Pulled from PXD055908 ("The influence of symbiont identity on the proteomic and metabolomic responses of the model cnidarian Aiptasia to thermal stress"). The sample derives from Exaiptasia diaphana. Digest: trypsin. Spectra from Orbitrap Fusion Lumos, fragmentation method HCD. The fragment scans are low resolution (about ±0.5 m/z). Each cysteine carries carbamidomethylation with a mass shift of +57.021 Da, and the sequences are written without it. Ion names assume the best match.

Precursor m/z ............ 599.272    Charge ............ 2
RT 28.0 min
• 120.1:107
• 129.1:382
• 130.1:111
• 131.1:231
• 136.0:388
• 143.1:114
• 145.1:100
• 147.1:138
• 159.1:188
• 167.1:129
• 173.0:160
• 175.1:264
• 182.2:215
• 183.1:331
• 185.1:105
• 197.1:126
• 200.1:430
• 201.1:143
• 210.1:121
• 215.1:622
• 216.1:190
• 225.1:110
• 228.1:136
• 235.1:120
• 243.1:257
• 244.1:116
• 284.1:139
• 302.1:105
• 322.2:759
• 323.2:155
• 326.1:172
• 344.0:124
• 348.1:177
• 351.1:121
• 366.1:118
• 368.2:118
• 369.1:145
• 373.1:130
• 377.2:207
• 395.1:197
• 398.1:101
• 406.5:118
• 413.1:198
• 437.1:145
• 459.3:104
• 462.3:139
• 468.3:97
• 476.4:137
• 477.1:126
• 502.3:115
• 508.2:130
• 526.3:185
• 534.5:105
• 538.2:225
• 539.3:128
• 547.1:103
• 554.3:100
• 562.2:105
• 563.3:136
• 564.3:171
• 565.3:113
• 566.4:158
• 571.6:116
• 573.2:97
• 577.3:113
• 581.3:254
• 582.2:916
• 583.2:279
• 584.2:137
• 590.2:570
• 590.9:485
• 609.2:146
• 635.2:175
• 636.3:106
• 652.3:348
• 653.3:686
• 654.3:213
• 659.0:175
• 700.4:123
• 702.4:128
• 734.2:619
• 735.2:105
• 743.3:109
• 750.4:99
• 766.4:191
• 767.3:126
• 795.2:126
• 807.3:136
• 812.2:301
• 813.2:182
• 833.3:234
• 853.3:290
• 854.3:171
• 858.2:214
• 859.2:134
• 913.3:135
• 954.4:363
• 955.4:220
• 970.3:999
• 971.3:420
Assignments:
ion	m/z
y1 +R	175.1
y2 +F	322.2
y3 +D	437.1
y4 +T	538.2
y5 +N	652.3
y6 +C	812.2
y7 +T	913.3
y8 +G	970.3
b2 +QV	228.1
y5-NH3	635.2
y6-NH3	795.2
b2-H2O	210.1
b4-H2O	368.2
b4-NH3	369.1
b7-H2O	743.3
a2	200.1
p-H2O++	590.2
immonium F	120.1
y6 iso1	813.2
y8 iso1	971.3
ID: QVGTCNTDFR
Confidence in the match: very strong
Formula: C48H76N16O18S | Calculated monoisotopic mass: 1196.5244 Da | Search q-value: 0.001 | From protein: Uncharacterized protein (A0A913Y3T8) | Species: Exaiptasia diaphana | Precursor neutral mass: 1196.529 Da